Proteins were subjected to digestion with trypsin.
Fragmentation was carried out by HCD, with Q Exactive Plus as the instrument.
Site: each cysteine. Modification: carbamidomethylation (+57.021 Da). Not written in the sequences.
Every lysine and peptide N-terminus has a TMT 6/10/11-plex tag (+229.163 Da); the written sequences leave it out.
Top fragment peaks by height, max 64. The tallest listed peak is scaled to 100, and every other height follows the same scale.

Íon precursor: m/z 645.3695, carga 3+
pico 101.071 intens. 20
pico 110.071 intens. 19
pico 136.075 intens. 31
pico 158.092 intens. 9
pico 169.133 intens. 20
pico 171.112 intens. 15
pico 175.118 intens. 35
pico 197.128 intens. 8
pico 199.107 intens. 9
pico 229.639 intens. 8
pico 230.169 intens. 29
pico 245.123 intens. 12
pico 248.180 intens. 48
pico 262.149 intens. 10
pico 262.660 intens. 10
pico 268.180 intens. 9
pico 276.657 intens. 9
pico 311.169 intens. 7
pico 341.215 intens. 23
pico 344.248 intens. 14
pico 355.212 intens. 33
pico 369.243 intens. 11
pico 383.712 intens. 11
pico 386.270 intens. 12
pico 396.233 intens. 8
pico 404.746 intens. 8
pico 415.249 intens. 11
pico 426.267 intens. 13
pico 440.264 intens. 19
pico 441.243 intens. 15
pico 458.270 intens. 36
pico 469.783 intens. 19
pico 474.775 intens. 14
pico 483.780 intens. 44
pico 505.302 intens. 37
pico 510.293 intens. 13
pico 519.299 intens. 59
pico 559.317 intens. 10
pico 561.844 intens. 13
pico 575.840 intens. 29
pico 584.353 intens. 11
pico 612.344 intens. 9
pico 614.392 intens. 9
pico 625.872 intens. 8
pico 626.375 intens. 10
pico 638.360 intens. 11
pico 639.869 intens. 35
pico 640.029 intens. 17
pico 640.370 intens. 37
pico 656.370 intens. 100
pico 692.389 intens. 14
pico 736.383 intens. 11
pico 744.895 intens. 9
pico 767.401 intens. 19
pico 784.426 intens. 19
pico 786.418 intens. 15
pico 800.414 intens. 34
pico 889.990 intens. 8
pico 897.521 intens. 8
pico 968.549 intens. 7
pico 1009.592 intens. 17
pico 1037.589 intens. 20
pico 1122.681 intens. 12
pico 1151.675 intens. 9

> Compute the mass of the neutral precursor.
1933.087 Da. Working: subtract the proton mass 1.00728 from the m/z, then multiply by 3.

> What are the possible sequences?
RPPEVASAIQPTPVSR, 0.99

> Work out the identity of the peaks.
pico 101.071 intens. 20 imm. Q
pico 110.071 intens. 19 unassigned
pico 136.075 intens. 31 unassigned
pico 158.092 intens. 9 y1-NH3+
pico 169.133 intens. 20 internal-PV-CO
pico 171.112 intens. 15 internal-VA
pico 175.118 intens. 35 y1+
pico 197.128 intens. 8 internal-PV
pico 199.107 intens. 9 internal-PT
pico 229.639 intens. 8 y4++
pico 230.169 intens. 29 cleaved tag
pico 245.123 intens. 12 y2-NH3+
pico 248.180 intens. 48 unassigned
pico 262.149 intens. 10 y2+
pico 262.660 intens. 10 unassigned
pico 268.180 intens. 9 unassigned
pico 276.657 intens. 9 unassigned
pico 311.169 intens. 7 unassigned
pico 341.215 intens. 23 unassigned
pico 344.248 intens. 14 unassigned
pico 355.212 intens. 33 b4++
pico 369.243 intens. 11 unassigned
pico 383.712 intens. 11 y7-H2O++
pico 386.270 intens. 12 b1+
pico 396.233 intens. 8 b5-NH3++
pico 404.746 intens. 8 b5++
pico 415.249 intens. 11 unassigned
pico 426.267 intens. 13 unassigned
pico 440.264 intens. 19 b6++
pico 441.243 intens. 15 y4-NH3+
pico 458.270 intens. 36 y4+
pico 469.783 intens. 19 unassigned
pico 474.775 intens. 14 b7-H2O++
pico 483.780 intens. 44 b7++
pico 505.302 intens. 37 unassigned
pico 510.293 intens. 13 b8-H2O++
pico 519.299 intens. 59 b8++
pico 559.317 intens. 10 y5+
pico 561.844 intens. 13 unassigned
pico 575.840 intens. 29 b9++
pico 584.353 intens. 11 unassigned
pico 612.344 intens. 9 unassigned
pico 614.392 intens. 9 unassigned
pico 625.872 intens. 8 unassigned
pico 626.375 intens. 10 unassigned
pico 638.360 intens. 11 y6-H2O+
pico 639.869 intens. 35 b10++
pico 640.029 intens. 17 unassigned
pico 640.370 intens. 37 b10++ isotope
pico 656.370 intens. 100 y6+
pico 692.389 intens. 14 b4-NH3+
pico 736.383 intens. 11 unassigned
pico 744.895 intens. 9 unassigned
pico 767.401 intens. 19 y7-NH3+
pico 784.426 intens. 19 y7+
pico 786.418 intens. 15 unassigned
pico 800.414 intens. 34 unassigned
pico 889.990 intens. 8 unassigned
pico 897.521 intens. 8 unassigned
pico 968.549 intens. 7 y9+
pico 1009.592 intens. 17 a8+
pico 1037.589 intens. 20 b8+
pico 1122.681 intens. 12 unassigned
pico 1151.675 intens. 9 unassigned

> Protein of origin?
Pro-interleukin-16 (Il16, O54824), residues 805 to 820.

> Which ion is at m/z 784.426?
Ion y7+ is the peak at m/z 784.426: the last 7 residues (QPTPVSR), charge 1+.

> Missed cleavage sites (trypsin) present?
No.